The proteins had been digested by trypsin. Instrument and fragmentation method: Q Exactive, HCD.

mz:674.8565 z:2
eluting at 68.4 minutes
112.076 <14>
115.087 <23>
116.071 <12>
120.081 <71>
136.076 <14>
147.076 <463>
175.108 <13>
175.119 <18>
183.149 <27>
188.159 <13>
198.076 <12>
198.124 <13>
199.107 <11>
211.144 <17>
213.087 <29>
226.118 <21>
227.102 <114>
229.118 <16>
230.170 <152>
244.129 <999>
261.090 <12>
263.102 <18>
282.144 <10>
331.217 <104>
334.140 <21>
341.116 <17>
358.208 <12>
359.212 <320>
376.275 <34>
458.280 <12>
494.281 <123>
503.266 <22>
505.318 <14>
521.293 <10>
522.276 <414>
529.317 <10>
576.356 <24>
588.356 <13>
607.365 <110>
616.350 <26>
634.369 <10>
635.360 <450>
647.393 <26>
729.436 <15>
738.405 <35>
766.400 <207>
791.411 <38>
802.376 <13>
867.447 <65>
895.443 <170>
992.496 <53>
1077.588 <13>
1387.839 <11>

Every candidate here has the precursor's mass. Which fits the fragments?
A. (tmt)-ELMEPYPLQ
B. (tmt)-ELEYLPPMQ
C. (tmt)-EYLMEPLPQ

C, peptide (tmt)-EYLMEPLPQ.

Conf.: firm, 99%
Annotation: 147.076 y1+ +Q, 244.129 y2+ +P, 359.212 b1+ +(tmt)-E, 522.276 b2+ +Y, 635.360 b3+ +L, 766.400 b4+ +M, 895.443 b5+ +E, 992.496 b6+ +P, 226.118 y2-H2O+, 227.102 y2-NH3+, 331.217 a1+, 494.281 a2+, 607.365 a3+, 738.405 a4+, 867.447 a5+, 183.149 int PL-CO, 211.144 int PL, 261.090 int ME, 136.076 Imm-Y, 230.170 intact tag